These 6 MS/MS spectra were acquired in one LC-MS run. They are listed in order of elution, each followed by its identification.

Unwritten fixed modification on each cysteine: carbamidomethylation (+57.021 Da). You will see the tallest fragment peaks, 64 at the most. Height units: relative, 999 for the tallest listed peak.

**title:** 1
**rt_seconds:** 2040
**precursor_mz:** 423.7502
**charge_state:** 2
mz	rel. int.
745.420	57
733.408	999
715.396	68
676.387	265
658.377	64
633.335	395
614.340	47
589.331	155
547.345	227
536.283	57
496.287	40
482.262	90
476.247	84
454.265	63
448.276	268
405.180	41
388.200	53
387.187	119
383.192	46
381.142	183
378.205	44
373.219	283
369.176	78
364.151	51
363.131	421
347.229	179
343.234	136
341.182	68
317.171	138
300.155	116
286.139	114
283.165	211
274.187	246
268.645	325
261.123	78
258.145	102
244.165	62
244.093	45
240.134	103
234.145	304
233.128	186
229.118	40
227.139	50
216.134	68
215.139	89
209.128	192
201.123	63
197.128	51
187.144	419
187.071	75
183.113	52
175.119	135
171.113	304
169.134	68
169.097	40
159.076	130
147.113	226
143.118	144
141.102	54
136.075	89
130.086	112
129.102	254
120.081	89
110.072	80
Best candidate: LGEVTLSK (confidence 99%)
Mass error: +0.0 ppm | Protein match: Fructose-bisphosphate aldolase (A0A0F7SJ72) | Position in protein: 338-345 | Taxon: Phaffia rhodozyma
Peak annotations: 129.102 = y1-H2O, 130.086 = y1-NH3, 143.118 = a2, 147.113 = y1, 171.113 = b2, 216.134 = y2-H2O, 234.145 = y2, 286.139 = internal GEV, 300.155 = b3, 347.229 = y3, 387.187 = internal GEVT, 448.276 = y4, 482.262 = b5-H2O, 547.345 = y5, 658.377 = y6-H2O, 676.387 = y6, 715.396 = y7-H2O, 733.408 = y7

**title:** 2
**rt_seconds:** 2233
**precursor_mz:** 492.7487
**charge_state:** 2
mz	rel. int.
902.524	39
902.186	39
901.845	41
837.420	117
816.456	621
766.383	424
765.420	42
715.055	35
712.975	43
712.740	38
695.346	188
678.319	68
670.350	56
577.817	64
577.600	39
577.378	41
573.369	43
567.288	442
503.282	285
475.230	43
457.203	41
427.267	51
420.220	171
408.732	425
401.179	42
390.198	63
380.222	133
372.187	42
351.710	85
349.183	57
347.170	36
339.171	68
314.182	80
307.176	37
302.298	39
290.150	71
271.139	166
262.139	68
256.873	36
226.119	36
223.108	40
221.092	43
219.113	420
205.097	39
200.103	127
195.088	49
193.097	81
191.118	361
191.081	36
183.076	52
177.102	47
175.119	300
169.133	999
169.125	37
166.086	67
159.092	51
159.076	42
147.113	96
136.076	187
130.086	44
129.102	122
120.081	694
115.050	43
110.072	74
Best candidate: FAAQFASSR (confidence 99%)
Mass error: +0.4 ppm | Protein match: Phenylalanine--tRNA ligase, mitochondrial (A0A0F7STD7) | Position in protein: 335-343 | Taxon: Phaffia rhodozyma
Peak annotations: 120.081 = immonium F, 159.076 = internal AS, 175.119 = y1, 191.118 = a2, 200.103 = internal AQ, 219.113 = b2, 271.139 = internal AAQ, 290.150 = b3, 339.171 = y6-H2O^2, 347.170 = internal AQF, 349.183 = y3, 401.179 = b4-NH3, 420.220 = y4, 567.288 = y5, 678.319 = y6-NH3, 695.346 = y6, 766.383 = y7, 837.420 = y8

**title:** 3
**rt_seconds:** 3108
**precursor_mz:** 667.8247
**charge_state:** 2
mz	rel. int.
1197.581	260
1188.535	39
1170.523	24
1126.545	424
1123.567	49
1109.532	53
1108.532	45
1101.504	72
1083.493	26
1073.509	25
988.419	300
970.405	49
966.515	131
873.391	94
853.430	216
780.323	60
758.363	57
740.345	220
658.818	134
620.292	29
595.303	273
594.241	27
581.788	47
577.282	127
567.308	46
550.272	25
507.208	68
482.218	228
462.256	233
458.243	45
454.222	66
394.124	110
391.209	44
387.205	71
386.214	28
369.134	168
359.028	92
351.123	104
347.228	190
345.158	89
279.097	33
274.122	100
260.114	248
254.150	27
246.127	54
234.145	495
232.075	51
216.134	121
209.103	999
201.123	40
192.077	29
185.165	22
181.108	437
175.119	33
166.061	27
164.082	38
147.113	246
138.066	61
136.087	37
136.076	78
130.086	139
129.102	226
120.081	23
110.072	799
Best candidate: HACIIYDDLSK (confidence 99%)
Mass error: +0.9 ppm | Protein match: ATP synthase subunit alpha (A0A0F7SX45) | Position in protein: 297-307 | Taxon: Phaffia rhodozyma
Peak annotations: 110.072 = immonium H, 129.102 = y1-H2O, 130.086 = y1-NH3, 136.076 = immonium Y, 147.113 = y1, 181.108 = a2, 201.123 = internal LS, 209.103 = b2, 216.134 = y2-H2O, 232.075 = internal AC, 234.145 = y2, 246.127 = internal CI-CO, 274.122 = internal CI, 279.097 = internal YD, 345.158 = internal ACI, 347.228 = y3, 351.123 = b3-H2O, 369.134 = b3, 387.205 = internal CII, 394.124 = internal YDD, 454.222 = a4, 458.243 = internal ACII, 462.256 = y4, 482.218 = b4, 507.208 = internal IYDD, 550.272 = internal CIIY, 567.308 = a5, 577.282 = y5, 595.303 = b5, 658.818 = p-H2O^2, 740.345 = y6, 758.363 = b6, 853.430 = y7, 873.391 = b7, 966.515 = y8, 970.405 = b8-H2O, 988.419 = b8, 1073.509 = a9, 1083.493 = b9-H2O, 1101.504 = b9, 1108.532 = y9-H2O, 1109.532 = y9-H2O+i, 1126.545 = y9, 1170.523 = b10-H2O, 1188.535 = b10, 1197.581 = y10

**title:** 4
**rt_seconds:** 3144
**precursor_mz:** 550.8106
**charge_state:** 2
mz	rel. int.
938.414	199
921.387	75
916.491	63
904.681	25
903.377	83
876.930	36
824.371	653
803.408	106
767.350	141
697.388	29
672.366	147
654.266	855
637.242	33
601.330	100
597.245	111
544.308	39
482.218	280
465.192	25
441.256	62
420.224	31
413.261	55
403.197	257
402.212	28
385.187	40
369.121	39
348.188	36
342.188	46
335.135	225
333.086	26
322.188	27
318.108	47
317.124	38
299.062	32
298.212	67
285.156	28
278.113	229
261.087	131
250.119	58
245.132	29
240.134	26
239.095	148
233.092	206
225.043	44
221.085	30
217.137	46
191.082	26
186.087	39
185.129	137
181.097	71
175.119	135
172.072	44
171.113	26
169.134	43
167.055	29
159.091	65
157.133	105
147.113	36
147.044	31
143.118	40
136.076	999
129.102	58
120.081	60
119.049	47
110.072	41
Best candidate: AILMAGPVGSGK (confidence 90%)
Mass error: +0.6 ppm | Protein match: RuvB-like helicase (A0A0F7SVK1) | Position in protein: 69-80 | Taxon: Phaffia rhodozyma
Peak annotations: 129.102 = y1-H2O, 147.113 = y1, 157.133 = a2, 185.129 = b2, 298.212 = b3, 348.188 = y4, 544.308 = y6, 601.330 = y7, 672.366 = y8, 803.408 = y9, 916.491 = y10
Another precursor seems to contribute: YNGLGDCFR/2 at m/z 551.24, with 175.119 = y1, 278.113 = b2, 322.188 = y2, 335.135 = b3, 482.218 = y3, 597.245 = y4, 654.266 = y5, 767.350 = y6, 824.371 = y7, 938.414 = y8

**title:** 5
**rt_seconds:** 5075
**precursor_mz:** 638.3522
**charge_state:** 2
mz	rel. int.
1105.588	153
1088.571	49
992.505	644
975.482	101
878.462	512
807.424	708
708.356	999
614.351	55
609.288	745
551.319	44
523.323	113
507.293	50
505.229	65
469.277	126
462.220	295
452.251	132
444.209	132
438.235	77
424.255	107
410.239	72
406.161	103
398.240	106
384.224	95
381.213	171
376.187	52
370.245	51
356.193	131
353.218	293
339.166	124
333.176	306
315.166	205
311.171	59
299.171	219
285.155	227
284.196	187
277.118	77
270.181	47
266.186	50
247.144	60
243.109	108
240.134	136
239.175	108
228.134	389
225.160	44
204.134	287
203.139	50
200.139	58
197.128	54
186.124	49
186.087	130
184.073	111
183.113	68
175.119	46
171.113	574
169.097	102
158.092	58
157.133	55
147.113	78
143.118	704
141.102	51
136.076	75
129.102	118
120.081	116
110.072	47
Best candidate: GLLNAVVFEEGK (confidence 99%)
Mass error: +2.2 ppm | Protein match: Ornithine aminotransferase (A0A0F7SRA4) | Position in protein: 361-372 | Taxon: Phaffia rhodozyma
Peak annotations: 120.081 = immonium F, 129.102 = y1-H2O, 143.118 = a2, 147.113 = y1, 158.092 = internal NA-CO, 171.113 = b2, 186.087 = internal NA, 186.124 = y2-H2O, 200.139 = internal LN-CO, 204.134 = y2, 228.134 = internal LN, 247.144 = internal VF, 266.186 = b3-H2O, 270.181 = internal AVV, 277.118 = internal FE, 284.196 = b3, 285.155 = internal NAV, 299.171 = internal LNA, 315.166 = y3-H2O, 333.176 = y3, 370.245 = a4, 376.187 = internal VFE, 381.213 = b4-NH3, 384.224 = internal NAVV, 398.240 = b4, 406.161 = internal FEE, 444.209 = y4-H2O, 452.251 = b5-NH3, 462.220 = y4, 469.277 = b5, 505.229 = internal VFEE, 551.319 = b6-NH3, 609.288 = y5, 708.356 = y6, 807.424 = y7, 878.462 = y8, 975.482 = y9-NH3, 992.505 = y9, 1088.571 = y10-NH3, 1105.588 = y10

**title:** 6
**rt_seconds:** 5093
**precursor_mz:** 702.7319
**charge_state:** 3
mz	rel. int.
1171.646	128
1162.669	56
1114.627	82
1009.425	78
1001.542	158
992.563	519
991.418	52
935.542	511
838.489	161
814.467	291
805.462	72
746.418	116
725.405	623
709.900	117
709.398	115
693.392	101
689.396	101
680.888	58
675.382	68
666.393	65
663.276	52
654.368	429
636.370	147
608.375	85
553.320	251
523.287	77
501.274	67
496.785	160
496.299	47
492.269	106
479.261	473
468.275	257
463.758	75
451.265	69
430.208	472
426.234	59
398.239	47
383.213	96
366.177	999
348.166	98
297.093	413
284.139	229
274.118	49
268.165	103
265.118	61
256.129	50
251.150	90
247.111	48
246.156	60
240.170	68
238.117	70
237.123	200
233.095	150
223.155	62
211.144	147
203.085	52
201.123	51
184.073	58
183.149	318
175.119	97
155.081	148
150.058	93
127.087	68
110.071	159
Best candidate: DIHIPIGPTGLGPIATGLHAR (confidence 99%)
Mass error: -0.3 ppm | Protein match: Branched-chain-amino-acid aminotransferase (A0A0F7SPC9) | Position in protein: 351-371 | Taxon: Phaffia rhodozyma
Peak annotations: 110.071 = immonium H, 127.087 = internal GP-CO, 155.081 = internal GP, 175.119 = y1, 183.149 = internal IP-CO, 201.123 = a2, 211.144 = internal IP, 223.155 = internal IH-CO, 238.117 = internal GPT-H2O, 246.156 = y2, 251.150 = internal IH, 256.129 = internal GPT, 268.165 = internal PIG, 348.166 = b3-H2O, 366.177 = b3, 383.213 = y3, 426.234 = internal PTGLG, 451.265 = a4, 463.758 = b9-H2O^2, 468.275 = y9^2, 479.261 = b4, 492.269 = b10-H2O^2, 496.299 = y4, 496.785 = y10^2, 501.274 = b10^2, 523.287 = internal PIGPTG, 553.320 = y5, 654.368 = y6, 680.888 = y14^2, 689.396 = b6, 709.398 = y15^2, 709.900 = y15^2+i, 725.405 = y7, 746.418 = b7, 805.462 = y17-H2O^2, 814.467 = y17^2, 838.489 = y8, 935.542 = y9, 992.563 = y10, 1001.542 = b10, 1114.627 = b11, 1162.669 = y12, 1171.646 = b12

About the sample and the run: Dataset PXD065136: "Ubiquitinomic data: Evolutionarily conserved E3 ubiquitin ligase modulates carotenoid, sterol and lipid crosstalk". The biological material was derived from Phaffia rhodozyma. Sample conditions: strain: CBS 6938; material: cells; time: 12 h culture; extract: K-ε-GG ubiquitin remnant peptide enrichment. Digest: trypsin. Setup: Q Exactive HF-X, HCD.